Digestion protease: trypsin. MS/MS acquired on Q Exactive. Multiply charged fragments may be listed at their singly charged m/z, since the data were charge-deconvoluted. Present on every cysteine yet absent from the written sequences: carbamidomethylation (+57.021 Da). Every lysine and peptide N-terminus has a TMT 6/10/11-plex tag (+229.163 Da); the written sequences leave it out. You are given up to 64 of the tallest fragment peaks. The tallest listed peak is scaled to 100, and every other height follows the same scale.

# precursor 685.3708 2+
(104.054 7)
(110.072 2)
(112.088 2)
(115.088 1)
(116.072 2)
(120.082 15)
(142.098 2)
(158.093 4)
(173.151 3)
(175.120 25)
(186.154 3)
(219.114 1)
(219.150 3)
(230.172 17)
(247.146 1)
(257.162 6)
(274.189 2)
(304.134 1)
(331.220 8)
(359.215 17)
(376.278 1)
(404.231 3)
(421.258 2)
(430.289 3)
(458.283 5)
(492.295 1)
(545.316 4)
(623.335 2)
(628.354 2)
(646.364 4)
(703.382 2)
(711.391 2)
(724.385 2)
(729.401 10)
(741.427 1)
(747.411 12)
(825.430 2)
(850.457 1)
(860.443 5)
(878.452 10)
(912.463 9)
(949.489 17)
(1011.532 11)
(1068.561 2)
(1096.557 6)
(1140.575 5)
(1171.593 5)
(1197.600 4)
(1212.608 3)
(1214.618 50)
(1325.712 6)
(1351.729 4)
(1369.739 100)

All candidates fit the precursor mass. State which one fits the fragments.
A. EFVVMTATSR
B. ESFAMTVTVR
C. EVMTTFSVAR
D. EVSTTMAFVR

Answer: D
How many b and y ions does each candidate match? 3 for A, 5 for B, 5 for C and 17 for D.

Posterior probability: 0.99
Annotated peaks: precursor (1369.739), y1 (175.120), whole tag (230.172), b1 (359.215), b7 (949.489), immonium F (120.082), b5 (747.411), y9 (1011.532), b6 (878.452), b5-H2O (729.401), y8 (912.463), a1 (331.220), immonium M (104.054), b8 (1096.557), y2-NH3 (257.162), b2 (458.283), b6-H2O (860.443), y1-NH3 (158.093), b4 (646.364), b3 (545.316), internal FV-CO (219.150), y3-NH3 (404.231), a2 (430.289), y7 (825.430), y6 (724.385), immonium R-NH3 (112.088), y2 (274.189), a8 (1068.561), y3 (421.258), b4-H2O (628.354), y5 (623.335), internal AF (219.114), internal FV (247.146), y4 (492.295), a6 (850.457), internal TMA (304.134)